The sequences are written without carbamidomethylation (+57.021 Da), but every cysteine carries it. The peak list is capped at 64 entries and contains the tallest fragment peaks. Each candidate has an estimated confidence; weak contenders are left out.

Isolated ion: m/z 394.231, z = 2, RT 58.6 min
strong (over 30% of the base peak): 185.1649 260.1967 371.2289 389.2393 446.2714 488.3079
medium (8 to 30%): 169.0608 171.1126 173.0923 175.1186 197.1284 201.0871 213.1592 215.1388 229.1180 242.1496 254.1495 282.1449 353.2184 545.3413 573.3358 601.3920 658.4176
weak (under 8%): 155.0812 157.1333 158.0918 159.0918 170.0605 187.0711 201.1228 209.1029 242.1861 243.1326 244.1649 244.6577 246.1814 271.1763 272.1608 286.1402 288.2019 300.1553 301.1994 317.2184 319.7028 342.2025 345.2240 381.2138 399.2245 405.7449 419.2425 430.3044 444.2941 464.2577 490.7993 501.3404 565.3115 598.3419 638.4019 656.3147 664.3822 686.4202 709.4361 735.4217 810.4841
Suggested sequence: EGLVEIK, probability 0.98
Theoretical neutral mass: 786.4487 Da | Matched intensity: 62% | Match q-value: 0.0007 | Organism: Aquifex aeolicus | Neutral mass: 786.447 Da | Order not fixed by the main ion series: I6-K7
Peaks accounted for:
- b2-H2O, 169.0608
- GL internal, 171.1126
- LV-CO internal, 185.1649
- b2, 187.0711
- VE-CO internal, 201.1228
- LV internal, 213.1592
- EI-CO internal, 215.1388
- VE internal, 229.1180
- y2-H2O, 242.1861
- EI internal, 243.1326
- y4^2+, 244.6577
- y2, 260.1967
- a3, 272.1608
- b3-H2O, 282.1449
- b3, 300.1553
- y5^2+, 301.1994
- LVE internal, 342.2025
- y3-H2O, 371.2289
- b4-H2O, 381.2138
- y3, 389.2393
- b4, 399.2245
- y4, 488.3079
- y5, 601.3920
- y6, 658.4176
Probable co-eluting peptide: AEGLTAHALAVK [z=3] - b2 201.0871, y2 246.1814, y3 317.2184, y4 430.3044, y5 501.3404, y6 638.4019, y7 709.4361, y8 810.4841

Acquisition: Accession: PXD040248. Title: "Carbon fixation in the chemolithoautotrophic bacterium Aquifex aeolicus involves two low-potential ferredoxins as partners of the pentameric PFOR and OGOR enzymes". Organism(s): Aquifex aeolicus. Experimental condition: strain: VF5; material: cells; medium: SME mineral medium with thiosulfate under H2/CO2; time: late exponential phase; extract: total protein extract (5% SDS), S-Trap digestion. Protease: trypsin. MS/MS on Q Exactive, fragmentation by HCD.